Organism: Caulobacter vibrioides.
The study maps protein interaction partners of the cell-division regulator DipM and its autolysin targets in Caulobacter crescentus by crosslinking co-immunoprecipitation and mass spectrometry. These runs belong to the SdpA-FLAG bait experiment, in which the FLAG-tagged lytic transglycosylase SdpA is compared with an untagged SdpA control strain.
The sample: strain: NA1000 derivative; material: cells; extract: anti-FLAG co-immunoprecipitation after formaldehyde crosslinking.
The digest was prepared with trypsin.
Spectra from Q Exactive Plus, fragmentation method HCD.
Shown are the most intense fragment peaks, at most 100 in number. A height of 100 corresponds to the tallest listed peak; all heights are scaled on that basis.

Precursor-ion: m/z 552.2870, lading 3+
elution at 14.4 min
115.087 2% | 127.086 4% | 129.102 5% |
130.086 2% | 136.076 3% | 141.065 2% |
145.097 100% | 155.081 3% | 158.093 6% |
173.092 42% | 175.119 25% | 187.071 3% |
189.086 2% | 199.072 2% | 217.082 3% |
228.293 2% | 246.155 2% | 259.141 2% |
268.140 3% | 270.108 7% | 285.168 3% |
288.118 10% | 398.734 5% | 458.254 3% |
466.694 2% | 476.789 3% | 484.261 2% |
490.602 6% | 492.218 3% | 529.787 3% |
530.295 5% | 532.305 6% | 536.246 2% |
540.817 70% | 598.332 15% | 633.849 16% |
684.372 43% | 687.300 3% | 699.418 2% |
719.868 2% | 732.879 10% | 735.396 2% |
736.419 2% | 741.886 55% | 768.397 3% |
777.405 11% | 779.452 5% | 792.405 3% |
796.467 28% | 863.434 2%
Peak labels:
y1	175.12
y6	699.42
y7	796.47
y7^2+	398.73
y8^2+	476.79
y9^2+	540.82
y10^2+	598.33
y11^2+	633.85
y12^2+	684.37
y13^2+	741.89
y14^2+	777.41
b2	173.09
b3	288.12
y1-17	158.09
y9-17^2+	532.31
y13-18^2+	732.88
y14-18^2+	768.40
b2-18	155.08
b3-18	270.11
a2	145.10
internal AD	187.07
internal DT-28	189.09
internal DT-18	199.07
internal DT	217.08
internal QR	285.17
Proposed sequence: TADTADQRPPVQTVR (confident)
Theoretical neutral mass: 1653.8434 Da; Mass error: -2.6 ppm; Intensity explained: 87%; Bonds covered: 10 of 14; Source protein: Sulfate transport system permease protein CysT (CCNA_01668, A0A0H3C9Z3); Organism: Caulobacter vibrioides; Residues the ladder does not order: P10-V14